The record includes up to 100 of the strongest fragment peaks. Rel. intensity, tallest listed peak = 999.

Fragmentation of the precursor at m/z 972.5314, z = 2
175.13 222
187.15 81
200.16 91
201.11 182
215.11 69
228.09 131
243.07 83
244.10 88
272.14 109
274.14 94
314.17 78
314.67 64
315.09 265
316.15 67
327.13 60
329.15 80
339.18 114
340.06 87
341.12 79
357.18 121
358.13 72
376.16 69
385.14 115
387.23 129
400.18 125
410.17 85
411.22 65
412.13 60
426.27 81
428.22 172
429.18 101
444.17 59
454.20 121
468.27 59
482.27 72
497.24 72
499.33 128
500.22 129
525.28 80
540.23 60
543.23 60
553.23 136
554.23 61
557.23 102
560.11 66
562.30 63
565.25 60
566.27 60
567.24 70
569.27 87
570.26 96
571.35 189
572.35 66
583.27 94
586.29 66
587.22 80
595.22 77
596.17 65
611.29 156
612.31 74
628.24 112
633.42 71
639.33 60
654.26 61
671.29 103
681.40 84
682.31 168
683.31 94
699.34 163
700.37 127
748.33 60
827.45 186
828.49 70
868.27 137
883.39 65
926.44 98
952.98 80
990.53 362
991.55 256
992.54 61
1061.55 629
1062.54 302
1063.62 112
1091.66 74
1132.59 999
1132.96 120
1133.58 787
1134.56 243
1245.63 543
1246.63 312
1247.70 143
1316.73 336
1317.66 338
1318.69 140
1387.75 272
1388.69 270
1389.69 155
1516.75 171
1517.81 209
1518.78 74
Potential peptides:
- AENIEAAIAAYQQALLVR, probability 0.99
Modifications: none
Chemical formula: C86H142N24O27
Calculated monoisotopic mass: 1943.0476 Da
Precursor mass error: +0.3 ppm
Bond coverage: 15 of 17
Neutral mass: 1943.048 Da
Fragment annotation:
175.13,y1
201.11,b2
274.14,y2
315.09,b3
387.23,y3
400.18,a4
410.17,b4-H2O
428.22,b4
482.27,y4-H2O
500.22,y4
540.23,b5-NH3
557.23,b5
571.35,y5
572.35,y5 isotope
611.29,b6-NH3
612.31,b6-NH3 isotope
628.24,b6
671.29,a7
681.40,y6-H2O
682.31,b7-NH3
683.31,b7-NH3 isotope
699.34,b7 or y6
827.45,y7
828.49,y7 isotope
883.39,b9
926.44,a10
990.53,y8
991.55,y8 isotope
1061.55,y9
1062.54,y9 isotope
1132.59,y10
1245.63,y11
1246.63,y11 isotope
1316.73,y12
1317.66,y12 isotope
1387.75,y13
1388.69,y13 isotope
1516.75,y14

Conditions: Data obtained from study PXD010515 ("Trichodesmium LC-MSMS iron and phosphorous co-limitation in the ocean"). The sample was prepared from Trichodesmium erythraeum IMS101. Conditions of this sample: strain: IMS101. The proteins were cleaved with trypsin. Data were collected on Orbitrap Fusion. Fragment tolerance: 0.5 m/z.